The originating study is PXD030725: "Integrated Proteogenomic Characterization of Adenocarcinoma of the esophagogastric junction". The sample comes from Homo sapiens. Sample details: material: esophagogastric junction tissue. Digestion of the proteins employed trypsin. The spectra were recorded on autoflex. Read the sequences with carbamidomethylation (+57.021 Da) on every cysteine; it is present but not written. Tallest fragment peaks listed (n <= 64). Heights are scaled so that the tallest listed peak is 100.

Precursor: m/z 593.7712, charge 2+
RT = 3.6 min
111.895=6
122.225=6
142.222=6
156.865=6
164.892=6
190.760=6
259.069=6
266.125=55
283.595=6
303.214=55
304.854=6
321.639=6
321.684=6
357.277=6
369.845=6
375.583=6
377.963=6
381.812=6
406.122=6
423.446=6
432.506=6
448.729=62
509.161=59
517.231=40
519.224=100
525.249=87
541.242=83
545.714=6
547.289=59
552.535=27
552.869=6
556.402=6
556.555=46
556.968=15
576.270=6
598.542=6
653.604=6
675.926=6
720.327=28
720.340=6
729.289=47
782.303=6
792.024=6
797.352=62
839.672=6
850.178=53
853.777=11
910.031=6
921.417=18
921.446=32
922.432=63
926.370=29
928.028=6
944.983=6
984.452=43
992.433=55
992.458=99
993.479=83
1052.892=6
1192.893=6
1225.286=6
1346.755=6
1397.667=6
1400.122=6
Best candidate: GHAGTTDN(deam)EKR
Reliability: probable, 85%
Modifications: deamidation on N8
Theoretical neutral mass: 1185.5374 Da
Cleavages seen: 5 of 10
From protein: Myosin light chain kinase, smooth muscle (MYLK, Q15746)
Protein positions: 1080-1090
Species: Homo sapiens
Residues the ladder does not order: G1-H2, G4-T6, N8-E9, K10-R11
Interpreted peaks: 266.125 (b3) | 303.214 (y2) | 525.249 (b6) | 547.289 (y4) | 921.417 (y8) | 992.458 (y9)